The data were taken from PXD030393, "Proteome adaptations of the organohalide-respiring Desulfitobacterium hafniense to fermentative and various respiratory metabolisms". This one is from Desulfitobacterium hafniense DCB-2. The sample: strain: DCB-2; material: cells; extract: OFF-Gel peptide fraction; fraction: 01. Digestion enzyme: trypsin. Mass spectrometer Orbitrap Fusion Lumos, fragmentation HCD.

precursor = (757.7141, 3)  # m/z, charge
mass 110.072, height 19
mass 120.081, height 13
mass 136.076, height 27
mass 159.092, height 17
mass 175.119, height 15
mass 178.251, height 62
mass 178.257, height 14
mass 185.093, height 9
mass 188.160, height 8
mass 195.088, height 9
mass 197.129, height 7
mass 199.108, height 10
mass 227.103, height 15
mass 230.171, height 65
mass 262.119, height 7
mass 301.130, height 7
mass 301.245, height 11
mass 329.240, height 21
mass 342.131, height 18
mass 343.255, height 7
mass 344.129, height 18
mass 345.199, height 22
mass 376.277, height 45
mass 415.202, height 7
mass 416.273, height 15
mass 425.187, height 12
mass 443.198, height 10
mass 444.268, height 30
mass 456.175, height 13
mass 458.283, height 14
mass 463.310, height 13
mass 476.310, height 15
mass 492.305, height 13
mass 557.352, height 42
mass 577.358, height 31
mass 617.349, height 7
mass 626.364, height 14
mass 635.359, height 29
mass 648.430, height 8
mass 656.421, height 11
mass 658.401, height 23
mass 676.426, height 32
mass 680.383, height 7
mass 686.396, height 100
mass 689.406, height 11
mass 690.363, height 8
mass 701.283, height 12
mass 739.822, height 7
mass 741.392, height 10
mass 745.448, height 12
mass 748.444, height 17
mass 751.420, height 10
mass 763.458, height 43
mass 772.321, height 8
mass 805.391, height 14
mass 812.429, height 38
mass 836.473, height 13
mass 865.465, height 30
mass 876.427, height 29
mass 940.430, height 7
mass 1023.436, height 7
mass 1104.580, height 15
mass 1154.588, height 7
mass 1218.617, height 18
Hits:
1) [+229.1629]-VFTVSPEDNIADTM[+15.9949]ALM[+15.9949]R (0.99)
PTMs: a TMT 6/10/11-plex tag on the N-terminus, oxidation on M14 and oxidation on M17
Chemical formula: C94[13C]4H160N23[15N]O33S2
Calculated mass: 2270.1126 Da
From protein: CBS domain containing protein (Dhaf_4941, B8G0J8)
Observed mass: 2270.120 Da
Assignments: y1 at 175.119, y8 at 940.430, b1 at 329.240, b2 at 476.310, b3 at 577.358, b4 at 676.426, b5 at 763.458, b8 at 1104.580, b9 at 1218.617, y6-CH4SO at 690.363, y7-CH4SO at 805.391, y8-CH4SO at 876.427, b5-H2O at 745.448, a1 at 301.245, a4 at 648.430, int. PED at 342.131, int. PEDN at 456.175, imm. F at 120.081, cleaved tag at 230.171
Looks chimeric with: [+229.1629]-TFTTANWNEEVLGSDK[+229.1629] (3+, m/z 757.40): y1 at 376.277, y4 at 635.359, b4 at 680.383, y5 at 748.444, b5 at 751.420, b6 at 865.465